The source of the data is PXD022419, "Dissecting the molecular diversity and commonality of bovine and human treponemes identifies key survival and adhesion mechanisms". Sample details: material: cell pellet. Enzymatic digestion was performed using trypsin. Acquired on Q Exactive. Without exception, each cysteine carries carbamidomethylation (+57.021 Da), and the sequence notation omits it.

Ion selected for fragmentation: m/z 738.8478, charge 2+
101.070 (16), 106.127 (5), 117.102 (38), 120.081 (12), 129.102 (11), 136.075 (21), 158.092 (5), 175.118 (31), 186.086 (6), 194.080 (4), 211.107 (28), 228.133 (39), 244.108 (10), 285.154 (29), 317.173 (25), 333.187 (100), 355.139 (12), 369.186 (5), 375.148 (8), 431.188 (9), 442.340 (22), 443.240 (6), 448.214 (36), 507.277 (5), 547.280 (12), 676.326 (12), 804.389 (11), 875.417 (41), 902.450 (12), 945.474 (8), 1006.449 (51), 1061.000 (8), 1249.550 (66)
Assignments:
imm. Q: 101.070
y1-NH3: 158.092
y1: 175.118
internal-QG: 186.086
b2-NH3: 211.107
b2: 228.133
internal-GW: 244.108
b3: 285.154
y3: 333.187
internal-GWM: 375.148
y4-NH3: 431.188
y4: 448.214
y5: 547.280
y6: 676.326
y7: 804.389
y8: 875.417
y9: 1006.449
y11: 1249.550
First choice: VQGWMAQEVDGTR
Confidence in the match: 0.99
Also possible: none found
Molecular formula: C62H97N19O21S
Monoisotopic mass: 1475.6827 Da
Precursor error: -1.1 ppm
Explained intensity: 73%
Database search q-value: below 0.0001
From protein: Flagellar hook protein FlgE (HMPREF9195_01563, A0AA87NRA0)
Protein positions: 135-147
Observed mass: 1475.681 Da